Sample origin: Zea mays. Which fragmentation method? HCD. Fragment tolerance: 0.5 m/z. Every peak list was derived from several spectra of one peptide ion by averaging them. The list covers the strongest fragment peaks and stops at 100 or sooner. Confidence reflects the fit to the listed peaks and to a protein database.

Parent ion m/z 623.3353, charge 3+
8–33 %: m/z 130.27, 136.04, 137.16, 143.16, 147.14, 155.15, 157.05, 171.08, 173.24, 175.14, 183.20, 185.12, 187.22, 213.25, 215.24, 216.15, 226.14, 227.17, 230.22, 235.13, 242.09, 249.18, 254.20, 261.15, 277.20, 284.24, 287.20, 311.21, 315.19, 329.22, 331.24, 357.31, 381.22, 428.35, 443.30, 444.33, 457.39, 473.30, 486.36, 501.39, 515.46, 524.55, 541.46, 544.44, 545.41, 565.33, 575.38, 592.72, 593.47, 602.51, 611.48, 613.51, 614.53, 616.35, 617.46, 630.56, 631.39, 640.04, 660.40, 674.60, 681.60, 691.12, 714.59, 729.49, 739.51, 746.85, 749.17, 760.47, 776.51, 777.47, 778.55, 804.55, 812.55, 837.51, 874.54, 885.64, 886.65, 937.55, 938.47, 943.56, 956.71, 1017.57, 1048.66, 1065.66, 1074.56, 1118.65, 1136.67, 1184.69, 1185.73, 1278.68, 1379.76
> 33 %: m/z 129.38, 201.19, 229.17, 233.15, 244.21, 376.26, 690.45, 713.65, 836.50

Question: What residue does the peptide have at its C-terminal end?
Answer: Lysine (K)

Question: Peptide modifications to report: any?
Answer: Nope.

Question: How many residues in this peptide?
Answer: Residues: 18.

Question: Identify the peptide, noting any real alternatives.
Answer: VEFITGGVQTPHSASIPK (99%)

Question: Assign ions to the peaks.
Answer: 229.17 -> b2, 244.21 -> y2, 201.19 -> a2, 836.50 -> y8, 690.45 -> y14^2+, 376.26 -> b3, 640.04 -> y13^2+, 937.55 -> y9, 147.14 -> y1, 1065.66 -> y10, 837.51 -> y8 iso1, 602.51 -> y6 or y12-H2O^2+, 739.51 -> y7, 938.47 -> y9 iso1, 746.85 -> y15^2+, 444.33 -> y4, 611.48 -> y12^2+, 1379.76 -> y14, 357.31 -> y3, 515.46 -> y5, 565.33 -> b11^2+, 457.39 -> b9-H2O^2+, 1278.68 -> y13

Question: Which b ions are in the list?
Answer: b2, b3 and b11.

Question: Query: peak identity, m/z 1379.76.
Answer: The m/z 1379.76 peak is y14, meaning the last 14 residues (TGGVQTPHSASIPK), charge 1+.